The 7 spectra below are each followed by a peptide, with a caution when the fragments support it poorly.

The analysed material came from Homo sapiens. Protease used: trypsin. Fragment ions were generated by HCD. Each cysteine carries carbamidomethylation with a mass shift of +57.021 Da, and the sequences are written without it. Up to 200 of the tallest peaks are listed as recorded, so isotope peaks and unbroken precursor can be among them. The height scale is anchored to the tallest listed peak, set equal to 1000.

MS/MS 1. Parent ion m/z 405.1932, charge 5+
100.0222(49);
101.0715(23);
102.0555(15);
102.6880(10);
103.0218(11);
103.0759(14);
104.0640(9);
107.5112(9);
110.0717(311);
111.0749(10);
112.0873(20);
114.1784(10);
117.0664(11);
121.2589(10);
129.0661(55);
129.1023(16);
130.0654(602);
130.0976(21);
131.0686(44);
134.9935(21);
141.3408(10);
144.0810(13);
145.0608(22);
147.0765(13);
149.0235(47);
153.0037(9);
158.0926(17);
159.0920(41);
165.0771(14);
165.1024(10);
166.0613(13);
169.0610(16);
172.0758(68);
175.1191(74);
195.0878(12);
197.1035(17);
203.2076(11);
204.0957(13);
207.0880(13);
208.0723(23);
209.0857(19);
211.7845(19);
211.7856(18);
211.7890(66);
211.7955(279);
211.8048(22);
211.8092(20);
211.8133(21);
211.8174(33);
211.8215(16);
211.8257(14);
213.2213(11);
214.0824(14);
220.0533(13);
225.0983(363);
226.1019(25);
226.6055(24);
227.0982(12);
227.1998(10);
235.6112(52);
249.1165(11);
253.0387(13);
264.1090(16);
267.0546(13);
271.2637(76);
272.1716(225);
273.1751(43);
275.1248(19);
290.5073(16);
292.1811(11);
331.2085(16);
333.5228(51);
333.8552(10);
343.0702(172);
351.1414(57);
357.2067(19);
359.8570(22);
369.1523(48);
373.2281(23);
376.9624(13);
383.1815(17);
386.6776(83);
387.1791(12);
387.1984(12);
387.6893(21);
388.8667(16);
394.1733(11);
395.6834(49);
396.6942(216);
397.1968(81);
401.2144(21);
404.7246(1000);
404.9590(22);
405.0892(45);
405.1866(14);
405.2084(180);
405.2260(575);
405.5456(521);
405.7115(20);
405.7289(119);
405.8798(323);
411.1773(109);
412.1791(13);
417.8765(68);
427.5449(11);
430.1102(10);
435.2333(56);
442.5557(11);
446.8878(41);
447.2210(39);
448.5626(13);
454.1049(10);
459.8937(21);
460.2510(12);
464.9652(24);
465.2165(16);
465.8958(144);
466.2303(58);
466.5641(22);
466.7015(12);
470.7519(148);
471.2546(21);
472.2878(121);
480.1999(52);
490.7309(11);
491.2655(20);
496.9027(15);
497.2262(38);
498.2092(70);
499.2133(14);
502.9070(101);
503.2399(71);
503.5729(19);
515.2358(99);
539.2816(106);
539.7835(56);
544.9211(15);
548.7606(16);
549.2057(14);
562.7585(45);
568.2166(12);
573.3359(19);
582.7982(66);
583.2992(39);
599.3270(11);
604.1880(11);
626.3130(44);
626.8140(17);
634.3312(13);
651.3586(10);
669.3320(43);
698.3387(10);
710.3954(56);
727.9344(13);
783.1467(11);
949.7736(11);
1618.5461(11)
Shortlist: {"SHWSQGSSSHASRPQEPR with an M+1 precursor": "highly likely"}
Explained peaks: immonium Q (101.0715), immonium E (102.0555), immonium H (110.0717), immonium H isotope (111.0749), immonium R-NH3 (112.0873), y1-NH3 (158.0926), immonium W (159.0920), y1 (175.1191), a2 (197.1035), b2-H2O (207.0880), b2 (225.0983), b2 isotope (226.1019), y2 (272.1716), y2 isotope (273.1751), y9+++ (359.8570), a3 (383.1815), y10+++ (388.8667), y3 (401.2144), b3 (411.1773), b3 isotope (412.1791), y11+++ (417.8765), y7++ (435.2333), y12+++ (446.8878), y12+++ isotope (447.2210), y13+++ (465.8958), y13+++ isotope (466.2303), y13+++ 2nd isotope (466.5641), y8++ (470.7519), y8++ isotope (471.2546), b4-H2O (480.1999), b4 (498.2092), b4 isotope (499.2133), y9++ (539.2816), y9++ isotope (539.7835), y10++ (582.7982), y10++ isotope (583.2992), y11++ (626.3130), y11++ isotope (626.8140), y13++ (698.3387)

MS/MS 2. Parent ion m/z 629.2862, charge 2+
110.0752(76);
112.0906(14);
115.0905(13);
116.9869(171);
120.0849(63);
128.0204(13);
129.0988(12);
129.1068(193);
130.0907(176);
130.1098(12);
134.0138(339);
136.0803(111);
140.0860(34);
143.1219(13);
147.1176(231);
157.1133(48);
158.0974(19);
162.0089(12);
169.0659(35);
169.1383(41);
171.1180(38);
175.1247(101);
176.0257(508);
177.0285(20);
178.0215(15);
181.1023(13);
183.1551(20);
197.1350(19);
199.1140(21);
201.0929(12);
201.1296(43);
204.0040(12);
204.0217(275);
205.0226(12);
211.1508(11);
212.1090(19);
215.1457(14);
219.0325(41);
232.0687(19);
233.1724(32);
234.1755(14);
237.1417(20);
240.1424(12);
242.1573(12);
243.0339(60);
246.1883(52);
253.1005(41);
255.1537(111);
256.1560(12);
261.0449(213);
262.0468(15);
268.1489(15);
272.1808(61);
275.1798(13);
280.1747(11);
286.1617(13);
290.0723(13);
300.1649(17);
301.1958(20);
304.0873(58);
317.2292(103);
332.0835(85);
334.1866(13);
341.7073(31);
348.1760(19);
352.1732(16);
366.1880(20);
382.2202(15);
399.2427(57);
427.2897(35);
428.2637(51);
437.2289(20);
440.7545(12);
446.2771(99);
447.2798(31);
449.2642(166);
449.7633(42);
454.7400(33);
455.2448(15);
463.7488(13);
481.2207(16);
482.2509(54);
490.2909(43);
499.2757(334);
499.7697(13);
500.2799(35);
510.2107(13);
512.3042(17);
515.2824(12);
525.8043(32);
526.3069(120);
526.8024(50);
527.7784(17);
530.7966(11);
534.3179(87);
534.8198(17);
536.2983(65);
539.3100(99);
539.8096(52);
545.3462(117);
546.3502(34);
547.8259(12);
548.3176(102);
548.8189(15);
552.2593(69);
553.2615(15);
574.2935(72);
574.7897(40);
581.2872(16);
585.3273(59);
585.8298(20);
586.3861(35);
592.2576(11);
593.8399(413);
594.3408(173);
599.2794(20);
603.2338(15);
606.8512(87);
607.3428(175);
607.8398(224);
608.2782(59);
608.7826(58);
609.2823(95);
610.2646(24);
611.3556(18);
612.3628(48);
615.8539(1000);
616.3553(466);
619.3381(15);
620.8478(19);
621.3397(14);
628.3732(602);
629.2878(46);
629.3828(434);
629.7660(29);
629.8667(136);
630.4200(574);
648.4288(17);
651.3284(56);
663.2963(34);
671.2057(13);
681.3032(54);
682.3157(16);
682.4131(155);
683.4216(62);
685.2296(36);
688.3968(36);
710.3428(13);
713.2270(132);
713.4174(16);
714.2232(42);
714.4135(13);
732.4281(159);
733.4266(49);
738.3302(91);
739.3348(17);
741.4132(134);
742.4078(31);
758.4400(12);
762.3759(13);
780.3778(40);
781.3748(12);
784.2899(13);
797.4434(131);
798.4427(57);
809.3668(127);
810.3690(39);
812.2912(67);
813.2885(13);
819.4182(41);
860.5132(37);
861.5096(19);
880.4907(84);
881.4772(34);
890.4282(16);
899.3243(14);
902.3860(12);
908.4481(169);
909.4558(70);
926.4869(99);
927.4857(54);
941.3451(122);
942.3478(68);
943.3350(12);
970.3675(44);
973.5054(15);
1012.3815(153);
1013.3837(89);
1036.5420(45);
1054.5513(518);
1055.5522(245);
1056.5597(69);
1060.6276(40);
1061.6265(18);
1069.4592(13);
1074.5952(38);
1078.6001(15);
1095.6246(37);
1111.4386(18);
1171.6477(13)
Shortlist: {"(carb)-CGAEDHVEAVK": "highly likely"}
Explained peaks: a6 (685.2296), b6 (713.2270), y7-NH3 (780.3778), y7-NH3 isotope (781.3748), b7 (812.2912), b7 isotope (813.2885), y8-H2O (908.4481), y8-H2O isotope (909.4558), b8 (941.3451), b8 isotope (942.3478), b9 (1012.3815), b9 isotope (1013.3837), b10 (1111.4386)

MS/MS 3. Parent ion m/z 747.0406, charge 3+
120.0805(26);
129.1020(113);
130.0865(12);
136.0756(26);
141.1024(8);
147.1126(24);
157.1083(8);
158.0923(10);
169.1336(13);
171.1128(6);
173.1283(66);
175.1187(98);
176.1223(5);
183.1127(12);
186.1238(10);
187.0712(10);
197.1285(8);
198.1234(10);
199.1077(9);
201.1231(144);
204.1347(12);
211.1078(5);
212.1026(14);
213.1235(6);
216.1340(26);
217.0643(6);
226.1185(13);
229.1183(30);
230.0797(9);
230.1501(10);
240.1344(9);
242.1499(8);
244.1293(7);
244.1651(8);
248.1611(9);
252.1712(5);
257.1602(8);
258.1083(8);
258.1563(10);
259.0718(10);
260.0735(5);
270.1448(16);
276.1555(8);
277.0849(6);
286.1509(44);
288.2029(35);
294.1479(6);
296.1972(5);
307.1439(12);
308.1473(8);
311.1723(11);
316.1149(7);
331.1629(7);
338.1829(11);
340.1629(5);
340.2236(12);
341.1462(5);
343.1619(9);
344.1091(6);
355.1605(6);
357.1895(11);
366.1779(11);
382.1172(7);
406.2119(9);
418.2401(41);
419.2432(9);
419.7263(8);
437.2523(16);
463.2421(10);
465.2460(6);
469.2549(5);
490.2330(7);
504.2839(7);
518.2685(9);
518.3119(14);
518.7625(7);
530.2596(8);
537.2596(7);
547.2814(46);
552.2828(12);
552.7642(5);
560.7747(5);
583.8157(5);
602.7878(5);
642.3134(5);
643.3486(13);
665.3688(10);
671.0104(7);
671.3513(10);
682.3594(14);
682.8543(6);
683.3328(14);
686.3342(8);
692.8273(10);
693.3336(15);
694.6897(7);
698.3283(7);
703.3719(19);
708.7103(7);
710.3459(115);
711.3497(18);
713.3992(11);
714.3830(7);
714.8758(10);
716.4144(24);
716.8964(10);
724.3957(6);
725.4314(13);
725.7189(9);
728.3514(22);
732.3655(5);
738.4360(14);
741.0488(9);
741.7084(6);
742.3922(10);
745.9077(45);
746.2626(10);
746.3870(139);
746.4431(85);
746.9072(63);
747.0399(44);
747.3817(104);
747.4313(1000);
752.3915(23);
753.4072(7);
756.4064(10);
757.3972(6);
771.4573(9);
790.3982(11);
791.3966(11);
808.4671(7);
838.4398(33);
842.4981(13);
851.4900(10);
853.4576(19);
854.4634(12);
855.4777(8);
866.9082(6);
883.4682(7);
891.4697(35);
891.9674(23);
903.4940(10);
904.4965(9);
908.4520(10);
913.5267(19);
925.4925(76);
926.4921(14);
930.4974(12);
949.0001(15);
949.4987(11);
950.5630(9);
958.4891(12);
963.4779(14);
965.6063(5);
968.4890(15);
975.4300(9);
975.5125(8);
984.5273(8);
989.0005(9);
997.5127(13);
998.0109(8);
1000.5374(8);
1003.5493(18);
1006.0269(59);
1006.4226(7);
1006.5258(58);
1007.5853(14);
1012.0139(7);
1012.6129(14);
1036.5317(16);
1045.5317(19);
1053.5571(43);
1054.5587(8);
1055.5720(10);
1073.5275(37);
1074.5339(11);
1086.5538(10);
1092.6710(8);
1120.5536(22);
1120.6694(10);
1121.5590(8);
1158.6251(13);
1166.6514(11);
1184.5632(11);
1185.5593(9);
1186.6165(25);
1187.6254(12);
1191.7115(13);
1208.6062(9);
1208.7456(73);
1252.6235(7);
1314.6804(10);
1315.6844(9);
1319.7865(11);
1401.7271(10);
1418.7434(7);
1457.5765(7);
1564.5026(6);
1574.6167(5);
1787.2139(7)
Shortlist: {"DINDNRPTFLQSKYEGSVR": "almost certain"}
Explained peaks: immonium F (120.0805), immonium Y (136.0756), y1-H2O (157.1083), y1-NH3 (158.0923), y1 (175.1187), y1 isotope (176.1223), a2 (201.1231), b2-H2O (211.1078), internal-GSV-H2O (226.1185), b2 (229.1183), internal-GSV (244.1293), y2-NH3 (257.1602), b3 (343.1619), y4 (418.2401), y4 isotope (419.2432), y7++ (419.7263), y8++ (463.2421), internal-NRPT (469.2549), y9-H2O++ (518.2685), y9-NH3++ (518.7625), y5-NH3 (530.2596), b9++ (537.2596), y5 (547.2814), y10++ (583.8157), b12-NH3++ (692.8273), b12-NH3++ isotope (693.3336), y6 (710.3459), y6 isotope (711.3497), prec+++ (747.0399), y7 (838.4398), y15++ (891.4697), y15++ isotope (891.9674), y8-NH3 (908.4520)

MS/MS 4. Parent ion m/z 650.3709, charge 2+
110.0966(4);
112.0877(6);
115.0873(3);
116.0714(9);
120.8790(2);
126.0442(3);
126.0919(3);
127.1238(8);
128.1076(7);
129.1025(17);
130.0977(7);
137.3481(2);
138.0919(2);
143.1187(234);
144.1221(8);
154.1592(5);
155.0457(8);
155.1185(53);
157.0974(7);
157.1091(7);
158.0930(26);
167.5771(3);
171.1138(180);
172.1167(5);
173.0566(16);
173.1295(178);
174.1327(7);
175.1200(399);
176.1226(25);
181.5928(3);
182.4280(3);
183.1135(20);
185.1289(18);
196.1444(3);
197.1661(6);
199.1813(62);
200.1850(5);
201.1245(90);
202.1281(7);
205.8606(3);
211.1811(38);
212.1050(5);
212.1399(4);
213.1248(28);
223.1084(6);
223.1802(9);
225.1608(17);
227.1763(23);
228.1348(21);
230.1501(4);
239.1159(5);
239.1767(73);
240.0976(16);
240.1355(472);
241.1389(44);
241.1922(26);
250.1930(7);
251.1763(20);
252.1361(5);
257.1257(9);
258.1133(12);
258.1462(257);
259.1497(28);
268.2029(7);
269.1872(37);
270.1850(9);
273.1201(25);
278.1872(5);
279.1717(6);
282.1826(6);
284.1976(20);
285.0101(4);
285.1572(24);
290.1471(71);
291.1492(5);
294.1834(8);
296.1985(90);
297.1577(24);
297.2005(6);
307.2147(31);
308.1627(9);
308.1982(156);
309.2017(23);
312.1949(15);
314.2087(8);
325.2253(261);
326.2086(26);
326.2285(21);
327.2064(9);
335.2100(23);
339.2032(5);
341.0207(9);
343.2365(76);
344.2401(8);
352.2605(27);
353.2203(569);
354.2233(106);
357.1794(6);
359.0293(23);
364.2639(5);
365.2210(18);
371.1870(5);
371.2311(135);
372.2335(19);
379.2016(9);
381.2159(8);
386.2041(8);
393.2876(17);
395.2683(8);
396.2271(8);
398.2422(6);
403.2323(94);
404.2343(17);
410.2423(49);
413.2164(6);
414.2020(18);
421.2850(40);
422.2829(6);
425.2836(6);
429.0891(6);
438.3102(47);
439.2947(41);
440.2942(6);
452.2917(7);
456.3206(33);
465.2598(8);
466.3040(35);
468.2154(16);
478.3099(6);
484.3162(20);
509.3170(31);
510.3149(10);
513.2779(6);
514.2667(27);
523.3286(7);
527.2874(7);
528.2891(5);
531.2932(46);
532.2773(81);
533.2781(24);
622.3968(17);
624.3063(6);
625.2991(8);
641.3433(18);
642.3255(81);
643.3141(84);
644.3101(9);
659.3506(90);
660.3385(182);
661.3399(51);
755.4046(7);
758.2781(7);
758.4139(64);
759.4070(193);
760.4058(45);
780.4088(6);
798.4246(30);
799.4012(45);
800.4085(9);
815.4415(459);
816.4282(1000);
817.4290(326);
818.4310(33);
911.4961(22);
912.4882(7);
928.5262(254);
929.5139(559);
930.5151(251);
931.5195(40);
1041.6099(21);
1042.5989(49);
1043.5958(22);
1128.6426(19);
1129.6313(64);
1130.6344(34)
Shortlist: {"GLSIIGVQQ(deam)IDR": "about even", "GLSIIGVQ(deam)QIDR": "about even"}
Same sequence; the site is what is uncertain.
Explained peaks for the first candidate: immonium R-NH3 (112.0877), internal-GV-CO (129.1025), a2 (143.1187), a2 isotope (144.1221), internal-GV (157.0974), y1-H2O (157.1091), y1-NH3 (158.0930), b2 (171.1138), b2 isotope (172.1167), internal-LS-CO (173.1295), internal-LS-CO isotope (174.1327), y1 (175.1200), y1 isotope (176.1226), internal-LS-H2O (183.1135), internal-II-CO (199.1813), internal-II-CO isotope (200.1850), internal-LS (201.1245), internal-LS isotope (202.1281), internal-II (227.1763), internal-VQ (228.1348), a3 (230.1501), b3-H2O (240.1355), b3-H2O isotope (241.1389), b3 (258.1462), b3 isotope (259.1497), internal-IGV (270.1850), y2-NH3 (273.1201), internal-IIG (284.1976), internal-GVQ (285.1572), y2 (290.1471), y2 isotope (291.1492), internal-LSI-H2O (296.1985), internal-LSI-H2O isotope (297.2005), internal-LSI (314.2087), a4 (343.2365), a4 isotope (344.2401), b4-H2O (353.2203), b4-H2O isotope (354.2233), internal-VQQ(deam) (357.1794), b4 (371.2311), b4 isotope (372.2335), y3-NH3 (386.2041), internal-IGVQ (398.2422), y3 (403.2323), y3 isotope (404.2343), internal-GVQQ(deam) (414.2020), a5 (456.3206), y8++ (465.2598), b5-H2O (466.3040), b5 (484.3162), y4-H2O (514.2667), b6-H2O (523.3286), y4 (532.2773), y4 isotope (533.2781), b7-H2O (622.3968), y5-H2O (642.3255), y5-NH3 (643.3141), y5 (660.3385), y5 isotope (661.3399), y6 (759.4070), y6 isotope (760.4058), y7-H2O (798.4246), y7-NH3 (799.4012), y7-NH3 isotope (800.4085), y7 (816.4282), y7 isotope (817.4290), y7 2nd isotope (818.4310), y8-H2O (911.4961), y8-NH3 (912.4882), y8 (929.5139), y8 isotope (930.5151), y8 2nd isotope (931.5195), y9 (1042.5989), y9 isotope (1043.5958), y10 (1129.6313), y10 isotope (1130.6344)

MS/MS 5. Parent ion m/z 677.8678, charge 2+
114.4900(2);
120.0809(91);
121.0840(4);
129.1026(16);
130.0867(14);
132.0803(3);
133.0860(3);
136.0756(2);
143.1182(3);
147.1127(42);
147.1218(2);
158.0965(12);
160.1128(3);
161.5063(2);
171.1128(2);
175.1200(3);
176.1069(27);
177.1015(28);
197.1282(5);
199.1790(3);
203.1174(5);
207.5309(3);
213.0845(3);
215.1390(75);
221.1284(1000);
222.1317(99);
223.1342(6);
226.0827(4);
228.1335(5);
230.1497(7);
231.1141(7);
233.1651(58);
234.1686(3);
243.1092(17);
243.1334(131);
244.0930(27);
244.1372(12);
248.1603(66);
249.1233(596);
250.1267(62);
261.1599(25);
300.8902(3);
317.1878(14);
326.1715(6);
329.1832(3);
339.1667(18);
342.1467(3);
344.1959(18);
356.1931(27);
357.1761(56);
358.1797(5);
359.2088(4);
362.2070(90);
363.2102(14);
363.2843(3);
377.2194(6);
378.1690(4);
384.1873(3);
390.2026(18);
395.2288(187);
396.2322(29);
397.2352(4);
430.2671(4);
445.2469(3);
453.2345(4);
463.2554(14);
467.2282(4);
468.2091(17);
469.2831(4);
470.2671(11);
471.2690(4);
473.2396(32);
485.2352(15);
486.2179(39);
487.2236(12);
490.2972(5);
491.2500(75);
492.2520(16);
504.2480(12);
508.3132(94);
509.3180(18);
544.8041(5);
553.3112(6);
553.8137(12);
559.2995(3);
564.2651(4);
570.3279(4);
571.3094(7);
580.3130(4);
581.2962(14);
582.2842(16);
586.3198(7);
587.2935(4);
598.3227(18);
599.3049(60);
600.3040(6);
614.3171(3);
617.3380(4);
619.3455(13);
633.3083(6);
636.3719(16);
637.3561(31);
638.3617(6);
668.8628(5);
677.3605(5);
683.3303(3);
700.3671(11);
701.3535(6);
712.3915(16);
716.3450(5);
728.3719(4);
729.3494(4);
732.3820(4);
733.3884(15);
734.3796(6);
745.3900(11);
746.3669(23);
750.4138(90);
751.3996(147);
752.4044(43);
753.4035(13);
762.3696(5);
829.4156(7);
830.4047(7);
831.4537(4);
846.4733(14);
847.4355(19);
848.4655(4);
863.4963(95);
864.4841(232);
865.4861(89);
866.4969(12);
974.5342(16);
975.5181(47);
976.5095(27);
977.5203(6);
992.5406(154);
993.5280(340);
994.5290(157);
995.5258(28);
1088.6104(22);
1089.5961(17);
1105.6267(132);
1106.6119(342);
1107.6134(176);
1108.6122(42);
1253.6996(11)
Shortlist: {"TFIEIN(deam)QIFTK": "about even", "TFIEINQ(deam)IFTK": "less likely"}
Same sequence; the site is what is uncertain.
Explained peaks for the first candidate: immonium F (120.0809), immonium F isotope (121.0840), y1-H2O (129.1026), y1-NH3 (130.0867), y1 (147.1127), internal-IE-CO (215.1390), a2 (221.1284), a2 isotope (222.1317), a2 2nd isotope (223.1342), y2-H2O (230.1497), b2-H2O (231.1141), internal-FI-CO (233.1651), internal-FI-CO isotope (234.1686), internal-IE (243.1334), internal-N(deam)Q (244.0930), internal-IE isotope (244.1372), y2 (248.1603), b2 (249.1233), b2 isotope (250.1267), internal-FI (261.1599), b3-H2O (344.1959), internal-IN(deam)Q (357.1761), internal-IN(deam)Q isotope (358.1797), b3 (362.2070), b3 isotope (363.2102), y3-H2O (377.2194), internal-FIE (390.2026), y3 (395.2288), y3 isotope (396.2322), y3 2nd isotope (397.2352), a4 (463.2554), b4-H2O (473.2396), internal-EIN(deam)Q (486.2179), internal-EIN(deam)Q isotope (487.2236), b4 (491.2500), b4 isotope (492.2520), internal-N(deam)QIF (504.2480), y4 (508.3132), y4 isotope (509.3180), y9-H2O++ (544.8041), y9++ (553.8137), b5-H2O (586.3198), y5-NH3 (619.3455), y5 (636.3719), prec-H2O++ (668.8628), b6-H2O (701.3535), y6-H2O (733.3884), y6-NH3 (734.3796), y6 (751.3996), y6 isotope (752.4044), y6 2nd isotope (753.4035), b7-H2O (829.4156), y7-H2O (846.4733), y7 (864.4841), y7 isotope (865.4861), y7 2nd isotope (866.4969), y8-H2O (975.5181), y8 (993.5280), y8 isotope (994.5290), y8 2nd isotope (995.5258), y9 (1106.6119), y9 isotope (1107.6134), y9 2nd isotope (1108.6122)

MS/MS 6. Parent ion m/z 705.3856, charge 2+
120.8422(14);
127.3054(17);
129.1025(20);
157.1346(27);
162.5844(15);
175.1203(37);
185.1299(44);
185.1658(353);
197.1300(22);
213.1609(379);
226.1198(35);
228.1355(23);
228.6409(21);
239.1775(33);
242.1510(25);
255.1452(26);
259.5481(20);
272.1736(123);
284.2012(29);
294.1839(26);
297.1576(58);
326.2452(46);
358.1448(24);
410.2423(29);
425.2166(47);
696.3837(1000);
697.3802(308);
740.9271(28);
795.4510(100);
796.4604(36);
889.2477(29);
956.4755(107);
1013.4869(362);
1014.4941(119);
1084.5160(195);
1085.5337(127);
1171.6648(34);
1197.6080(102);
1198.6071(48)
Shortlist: {"IVLAGCVPQAQ(deam)PR": "about even", "IVLAGCVPQ(deam)AQPR": "about even"}
Same sequence; the site is what is uncertain.
Explained peaks for the first candidate: internal-LA-CO (157.1346), y1 (175.1203), internal-LA (185.1299), a2 (185.1658), internal-VP (197.1300), b2 (213.1609), internal-PQ (226.1198), internal-LAG (242.1510), y2-NH3 (255.1452), y2 (272.1736), internal-PQA (297.1576), b3 (326.2452), prec-H2O++ (696.3837), y8 (956.4755), y9 (1013.4869), y9 isotope (1014.4941), y10 (1084.5160), y11 (1197.6080), y11 isotope (1198.6071)

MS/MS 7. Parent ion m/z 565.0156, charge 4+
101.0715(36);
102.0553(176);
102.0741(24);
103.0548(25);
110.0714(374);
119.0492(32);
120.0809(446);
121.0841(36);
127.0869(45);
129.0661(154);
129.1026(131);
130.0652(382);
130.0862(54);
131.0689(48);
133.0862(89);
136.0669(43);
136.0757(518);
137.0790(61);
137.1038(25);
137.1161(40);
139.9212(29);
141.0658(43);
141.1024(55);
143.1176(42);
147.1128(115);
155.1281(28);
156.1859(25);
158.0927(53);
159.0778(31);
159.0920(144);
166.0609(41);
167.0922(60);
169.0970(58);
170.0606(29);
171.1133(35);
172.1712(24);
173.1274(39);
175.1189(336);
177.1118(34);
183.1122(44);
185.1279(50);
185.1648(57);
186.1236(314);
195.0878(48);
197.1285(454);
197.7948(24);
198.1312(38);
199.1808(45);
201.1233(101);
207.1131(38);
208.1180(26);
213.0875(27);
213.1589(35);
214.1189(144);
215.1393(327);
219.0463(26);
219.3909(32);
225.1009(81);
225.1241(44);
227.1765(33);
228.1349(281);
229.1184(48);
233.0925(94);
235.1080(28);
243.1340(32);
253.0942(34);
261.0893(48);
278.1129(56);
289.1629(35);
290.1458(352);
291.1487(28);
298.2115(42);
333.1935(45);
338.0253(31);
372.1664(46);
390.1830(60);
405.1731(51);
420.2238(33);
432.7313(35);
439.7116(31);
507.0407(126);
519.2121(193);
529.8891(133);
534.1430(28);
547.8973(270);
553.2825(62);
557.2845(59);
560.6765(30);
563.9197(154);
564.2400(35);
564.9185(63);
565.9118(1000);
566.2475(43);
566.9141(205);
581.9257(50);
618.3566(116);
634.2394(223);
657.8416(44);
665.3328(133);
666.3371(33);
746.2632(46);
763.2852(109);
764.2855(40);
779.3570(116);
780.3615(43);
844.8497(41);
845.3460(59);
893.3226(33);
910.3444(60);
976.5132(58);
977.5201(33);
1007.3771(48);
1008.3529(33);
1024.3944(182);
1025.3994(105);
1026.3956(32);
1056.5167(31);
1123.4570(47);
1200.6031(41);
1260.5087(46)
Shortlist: {"EIINVGHSFHVNFEDNDN(deam)R": "almost certain"}
Explained peaks: a1 (102.0553), immonium H (110.0714), immonium F (120.0809), immonium F isotope (121.0841), y1-NH3 (158.0927), y1 (175.1189), a2 (215.1393), b2-H2O (225.1241), b2 (243.1340), y2 (290.1458), y2 isotope (291.1487), internal-HSF (372.1664), y3 (405.1731), y4 (519.2121), y5 (634.2394), b12-H2O++ (665.3328), y6-NH3 (746.2632), y6 (763.2852), y6 isotope (764.2855), y14++ (844.8497), y14++ isotope (845.3460), y7-NH3 (893.3226), y7 (910.3444), y8-NH3 (1007.3771), y8 (1024.3944), y8 isotope (1025.3994), y8 2nd isotope (1026.3956), y9 (1123.4570), y10 (1260.5087)